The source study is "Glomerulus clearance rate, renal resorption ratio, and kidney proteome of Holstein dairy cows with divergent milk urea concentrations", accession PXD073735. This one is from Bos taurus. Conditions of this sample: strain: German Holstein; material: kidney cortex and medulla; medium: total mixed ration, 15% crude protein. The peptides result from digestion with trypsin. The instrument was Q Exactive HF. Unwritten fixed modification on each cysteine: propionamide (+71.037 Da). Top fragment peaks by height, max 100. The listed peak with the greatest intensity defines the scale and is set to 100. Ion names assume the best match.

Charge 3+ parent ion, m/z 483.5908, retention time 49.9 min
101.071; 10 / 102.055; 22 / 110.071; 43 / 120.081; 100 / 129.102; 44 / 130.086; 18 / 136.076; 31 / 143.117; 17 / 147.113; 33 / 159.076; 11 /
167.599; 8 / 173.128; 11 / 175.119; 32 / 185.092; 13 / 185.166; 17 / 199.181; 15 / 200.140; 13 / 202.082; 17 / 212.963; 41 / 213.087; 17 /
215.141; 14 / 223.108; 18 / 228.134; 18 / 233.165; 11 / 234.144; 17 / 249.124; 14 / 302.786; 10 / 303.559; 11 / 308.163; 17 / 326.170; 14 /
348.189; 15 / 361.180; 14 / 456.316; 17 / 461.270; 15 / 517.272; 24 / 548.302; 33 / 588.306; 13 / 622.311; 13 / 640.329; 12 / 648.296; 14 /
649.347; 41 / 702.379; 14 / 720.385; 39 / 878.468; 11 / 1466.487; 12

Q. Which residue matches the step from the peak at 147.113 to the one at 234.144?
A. Delta = 87.031; match: serine (S) (residue mass 87.032).

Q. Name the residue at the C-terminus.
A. Lysine, i.e. K.

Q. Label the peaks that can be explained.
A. y1 +K at 147.113 | y2 +S at 234.144 | y3 +N at 348.189 | y4 +L at 461.270 | y5 +S at 548.302 | y6 +T at 649.347 | y7 +A at 720.385 | y9 +SA at 878.468 | y1-H2O at 129.102 | y1-NH3 at 130.086 | y7-H2O at 702.379 | b2-H2O at 213.087 | b3-H2O at 326.170 | b6-H2O at 640.329 | a1 at 102.055

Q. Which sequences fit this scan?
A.
#1 ETLLNSAATSLNSK, high

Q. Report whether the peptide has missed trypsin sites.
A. The peptide contains none.

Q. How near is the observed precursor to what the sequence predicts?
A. The calculated m/z is 483.5912, so the error is -0.9 ppm.